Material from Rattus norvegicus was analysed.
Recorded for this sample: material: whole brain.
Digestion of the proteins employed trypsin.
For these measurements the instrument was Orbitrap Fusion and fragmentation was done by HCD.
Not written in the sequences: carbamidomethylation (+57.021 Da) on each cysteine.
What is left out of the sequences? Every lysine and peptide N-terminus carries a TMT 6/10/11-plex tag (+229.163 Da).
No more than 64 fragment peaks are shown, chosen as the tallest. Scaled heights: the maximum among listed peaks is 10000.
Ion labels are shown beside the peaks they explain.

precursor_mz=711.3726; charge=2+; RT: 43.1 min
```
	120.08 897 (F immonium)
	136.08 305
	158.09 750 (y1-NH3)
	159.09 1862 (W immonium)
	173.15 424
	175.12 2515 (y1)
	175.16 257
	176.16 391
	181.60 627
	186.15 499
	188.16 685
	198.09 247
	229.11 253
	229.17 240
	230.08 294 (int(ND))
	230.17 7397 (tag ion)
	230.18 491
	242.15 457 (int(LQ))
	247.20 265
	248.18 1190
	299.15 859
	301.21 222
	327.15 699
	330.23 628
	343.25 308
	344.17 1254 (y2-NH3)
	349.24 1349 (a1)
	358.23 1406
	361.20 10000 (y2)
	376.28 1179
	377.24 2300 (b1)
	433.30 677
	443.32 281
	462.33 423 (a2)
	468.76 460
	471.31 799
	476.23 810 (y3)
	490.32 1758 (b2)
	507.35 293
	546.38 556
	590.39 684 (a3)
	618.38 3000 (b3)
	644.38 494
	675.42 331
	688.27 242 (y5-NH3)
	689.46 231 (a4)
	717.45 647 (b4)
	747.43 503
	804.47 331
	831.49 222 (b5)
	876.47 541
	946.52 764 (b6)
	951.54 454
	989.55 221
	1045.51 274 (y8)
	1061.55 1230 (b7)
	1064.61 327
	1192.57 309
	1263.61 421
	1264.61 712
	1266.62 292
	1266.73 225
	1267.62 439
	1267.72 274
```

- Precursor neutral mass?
  It is 1420.731 Da, since (m/z − 1.00728) × 2 gives that value.

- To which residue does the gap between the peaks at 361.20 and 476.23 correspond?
  The residue matching the gap of 115.03 is aspartate (D), residue mass 115.03.

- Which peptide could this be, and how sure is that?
  FLQVNDDWR
Chance of being right: 99%

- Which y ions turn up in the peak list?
  y1, y2, y3 and y8.

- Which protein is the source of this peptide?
  Mannosyltransferase (Alg12, B1WBY3), residues 404 to 412 (not unique: other genes encoding it, 1).